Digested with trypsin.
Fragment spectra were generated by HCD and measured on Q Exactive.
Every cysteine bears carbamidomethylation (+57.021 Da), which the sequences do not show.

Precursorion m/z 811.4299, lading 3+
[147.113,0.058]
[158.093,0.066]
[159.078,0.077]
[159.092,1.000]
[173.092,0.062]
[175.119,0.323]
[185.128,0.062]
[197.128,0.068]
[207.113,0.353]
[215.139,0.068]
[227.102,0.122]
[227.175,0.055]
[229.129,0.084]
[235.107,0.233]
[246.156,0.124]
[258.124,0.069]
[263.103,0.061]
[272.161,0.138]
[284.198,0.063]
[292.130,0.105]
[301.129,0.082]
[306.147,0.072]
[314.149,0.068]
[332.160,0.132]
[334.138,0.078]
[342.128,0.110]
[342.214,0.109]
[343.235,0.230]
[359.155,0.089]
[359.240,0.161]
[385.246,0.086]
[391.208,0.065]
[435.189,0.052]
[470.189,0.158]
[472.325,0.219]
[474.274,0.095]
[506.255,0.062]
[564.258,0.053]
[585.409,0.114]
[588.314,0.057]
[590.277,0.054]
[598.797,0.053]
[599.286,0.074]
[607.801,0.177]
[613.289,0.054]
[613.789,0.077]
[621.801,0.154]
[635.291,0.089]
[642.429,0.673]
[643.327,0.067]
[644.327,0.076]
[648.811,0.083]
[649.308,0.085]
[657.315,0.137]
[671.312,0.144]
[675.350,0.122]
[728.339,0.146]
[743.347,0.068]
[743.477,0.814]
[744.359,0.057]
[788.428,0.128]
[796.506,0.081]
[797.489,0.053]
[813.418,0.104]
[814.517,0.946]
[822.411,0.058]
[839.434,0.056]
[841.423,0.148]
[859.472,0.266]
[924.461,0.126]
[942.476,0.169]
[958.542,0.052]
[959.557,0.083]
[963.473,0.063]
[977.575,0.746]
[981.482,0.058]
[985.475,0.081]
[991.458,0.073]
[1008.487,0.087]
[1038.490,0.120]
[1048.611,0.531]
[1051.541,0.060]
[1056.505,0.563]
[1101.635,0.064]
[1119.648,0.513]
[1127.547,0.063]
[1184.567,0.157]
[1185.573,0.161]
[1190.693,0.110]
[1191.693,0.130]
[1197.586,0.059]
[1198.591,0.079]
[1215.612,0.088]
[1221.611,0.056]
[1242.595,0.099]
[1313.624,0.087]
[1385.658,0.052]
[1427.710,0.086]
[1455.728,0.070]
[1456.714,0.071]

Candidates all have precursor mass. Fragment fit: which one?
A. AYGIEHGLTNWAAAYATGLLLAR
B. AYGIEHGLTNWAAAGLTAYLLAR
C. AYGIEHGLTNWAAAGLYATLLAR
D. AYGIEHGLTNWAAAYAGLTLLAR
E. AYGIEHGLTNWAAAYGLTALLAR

A fits best.

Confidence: 99%
Peak labels:
  158.093 y1-NH3
  159.078 internal-TG
  159.092 Imm-W
  175.119 y1
  185.128 internal-LA
  197.128 internal-LT-H2O
  207.113 a2
  215.139 internal-LT
  227.175 internal-LL
  229.129 y2-NH3
  235.107 b2
  246.156 y2
  258.124 internal-WA
  272.161 internal-GLT
  284.198 internal-GLL
  292.130 b3
  301.129 internal-NW
  306.147 internal-AAY
  342.214 y3-NH3
  359.240 y3
  385.246 internal-TGLL
  472.325 y4
  585.409 y5
  613.289 b11-NH3(2+)
  613.789 b11-NH3(2+) iso1
  621.801 b11(2+)
  642.429 y6
  648.811 b12-NH3(2+)
  649.308 b12-NH3(2+) iso1
  657.315 b12(2+)
  671.312 b6
  728.339 b7
  743.477 y7
  796.506 y8-H2O
  797.489 y8-NH3
  814.517 y8
  841.423 b8
  924.461 b9-H2O
  942.476 b9
  959.557 y9-H2O
  977.575 y9
  1038.490 b10-H2O
  1048.611 y10
  1056.505 b10
  1101.635 y11-H2O
  1119.648 y11
  1190.693 y12
  1191.693 y12 iso1
  1242.595 b11
  1313.624 b12
  1427.710 a14
  1455.728 b14
Looks chimeric with: ATFDFAIEIPEDQVALSNMPVK/3 at m/z 812.40, with y1 147.113, b2 173.092, y3 343.235, b4 435.189, y4 474.274, y5 588.314, y6 675.350, y7 788.428, y8 859.472, y9 958.542